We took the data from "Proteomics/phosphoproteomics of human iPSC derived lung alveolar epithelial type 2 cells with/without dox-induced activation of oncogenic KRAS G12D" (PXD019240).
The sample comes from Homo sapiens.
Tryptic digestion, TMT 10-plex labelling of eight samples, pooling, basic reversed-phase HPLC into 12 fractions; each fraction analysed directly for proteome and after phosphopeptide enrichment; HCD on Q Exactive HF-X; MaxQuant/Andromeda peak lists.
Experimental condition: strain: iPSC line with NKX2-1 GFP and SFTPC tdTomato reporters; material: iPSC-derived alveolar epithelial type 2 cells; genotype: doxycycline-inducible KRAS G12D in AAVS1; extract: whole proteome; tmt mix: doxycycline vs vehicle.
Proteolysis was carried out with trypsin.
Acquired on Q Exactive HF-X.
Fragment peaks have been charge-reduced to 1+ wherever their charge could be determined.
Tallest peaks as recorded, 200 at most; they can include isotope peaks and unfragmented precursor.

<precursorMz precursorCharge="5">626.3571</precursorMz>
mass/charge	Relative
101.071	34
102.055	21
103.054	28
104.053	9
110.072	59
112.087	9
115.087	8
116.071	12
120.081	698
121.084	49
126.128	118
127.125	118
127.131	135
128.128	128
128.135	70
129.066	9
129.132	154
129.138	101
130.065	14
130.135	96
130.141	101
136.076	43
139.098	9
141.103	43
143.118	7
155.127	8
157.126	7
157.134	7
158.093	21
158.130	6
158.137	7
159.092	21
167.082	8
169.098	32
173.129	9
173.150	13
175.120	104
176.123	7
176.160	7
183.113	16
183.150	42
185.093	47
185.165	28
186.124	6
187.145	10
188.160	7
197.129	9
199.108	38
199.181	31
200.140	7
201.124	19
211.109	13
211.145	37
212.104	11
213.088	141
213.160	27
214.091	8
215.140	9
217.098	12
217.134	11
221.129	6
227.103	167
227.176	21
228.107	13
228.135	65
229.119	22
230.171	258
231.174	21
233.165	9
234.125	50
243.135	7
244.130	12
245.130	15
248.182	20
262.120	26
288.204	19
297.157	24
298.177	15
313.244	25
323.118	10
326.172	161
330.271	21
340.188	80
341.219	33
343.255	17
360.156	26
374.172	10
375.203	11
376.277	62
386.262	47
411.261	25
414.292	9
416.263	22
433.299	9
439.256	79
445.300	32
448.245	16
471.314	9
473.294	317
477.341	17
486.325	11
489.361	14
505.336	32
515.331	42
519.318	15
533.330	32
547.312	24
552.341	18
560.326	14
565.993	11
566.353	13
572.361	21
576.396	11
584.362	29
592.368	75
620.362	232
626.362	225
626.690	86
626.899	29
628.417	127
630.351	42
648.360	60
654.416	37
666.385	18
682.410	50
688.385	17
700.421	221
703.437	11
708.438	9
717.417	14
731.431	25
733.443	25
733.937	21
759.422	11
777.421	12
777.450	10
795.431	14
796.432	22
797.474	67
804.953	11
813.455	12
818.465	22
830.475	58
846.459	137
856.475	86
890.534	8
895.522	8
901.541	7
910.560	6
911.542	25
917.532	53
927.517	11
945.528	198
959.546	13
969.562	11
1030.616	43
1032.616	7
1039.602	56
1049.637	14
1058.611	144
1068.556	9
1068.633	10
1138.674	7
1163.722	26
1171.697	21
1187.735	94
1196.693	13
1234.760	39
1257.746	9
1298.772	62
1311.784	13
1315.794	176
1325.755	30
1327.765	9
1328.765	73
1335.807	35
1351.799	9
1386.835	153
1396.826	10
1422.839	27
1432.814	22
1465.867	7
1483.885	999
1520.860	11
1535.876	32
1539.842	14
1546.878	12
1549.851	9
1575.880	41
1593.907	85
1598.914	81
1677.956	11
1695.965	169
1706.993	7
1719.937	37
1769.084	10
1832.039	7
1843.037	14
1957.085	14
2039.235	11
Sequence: DK[TMT6plex]FPEVIINFPDPAQK[TMT6plex]SDIVQLR (prob. 99%)
Modifications: a TMT 6/10/11-plex tag on K2 and a TMT 6/10/11-plex tag on K16
Intensity explained: 75%
Bond coverage: 20 of 22
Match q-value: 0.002
Protein match: Vigilin (HDLBP, Q00341)
Residues: 535-557
Order not shown by the fragments: D1-K2, S17-D18
Annotation:
y_1: 175.120
y_2: 288.204
y_3: 416.263
y_4: 515.331
y_5: 628.417
y_7: 830.475
y_8: 1187.735
y_9: 1315.794
y_10: 1386.835
y_11: 1483.885
y_12: 1598.914
y_13: 1695.965
y_13+++: 565.993
y_14: 1843.037
y_15: 1957.085
b_2: 473.294
b_3: 620.362
b_4: 717.417
b_5: 846.459
b_6: 945.528
b_7: 1058.611
b_8: 1171.697
b_10: 1432.814
y_1-NH3: 158.093
y_7-NH3: 813.455
y_9-NH3: 1298.772
y_11-H2O: 1465.867
y_11-H2O++: 733.443
y_13-H2O: 1677.956
b_6-H2O: 927.517
a_2: 445.300
a_3: 592.368
a_5: 818.465
a_6: 917.532
a_7: 1030.616
prec^5: 626.362
internal PA-CO: 141.103
internal PA: 169.098
internal PD-CO: 185.093
internal VI-CO: 185.165
internal PE-CO: 199.108
internal II-CO: 199.181
internal IN-CO: 200.140
internal EV-CO: 201.124
internal EV-H2O: 211.109
internal PD: 213.088
internal VI: 213.160
internal FP-CO: 217.134
internal PE: 227.103
internal II: 227.176
internal IN: 228.135
internal EV: 229.119
internal NF-CO: 234.125
internal FP: 245.130
internal NF: 262.120
internal PAQ: 297.157
internal PEV: 326.172
internal IIN: 341.219
internal FPD: 360.156
internal FPE: 374.172
internal INF: 375.203
internal PEVI: 439.256
internal K[TMT6plex]F-CO: 477.341
internal QK[TMT6plex]: 486.325
internal K[TMT6plex]F: 505.336
internal PEVII: 552.341
internal K[TMT6plex]SD: 560.326
internal PAQK[TMT6plex]: 654.416
internal PEVIIN: 666.385
internal QK[TMT6plex]SD: 688.385
internal K[TMT6plex]FPE: 731.431
internal PAQK[TMT6plex]SD: 856.475
imm(Q): 101.071
imm(E): 102.055
imm(R-NH3): 112.087
imm(F): 120.081
tag ion: 230.171
reporter: 126.128
reporter: 127.125
reporter: 127.131
reporter: 128.128
reporter: 128.135
reporter: 129.132
reporter: 129.138
reporter: 130.135
reporter: 130.141
imm(F) isotope: 121.084
y_1 isotope: 176.123
internal PD isotope: 214.091
internal PE isotope: 228.107
tag ion isotope: 231.174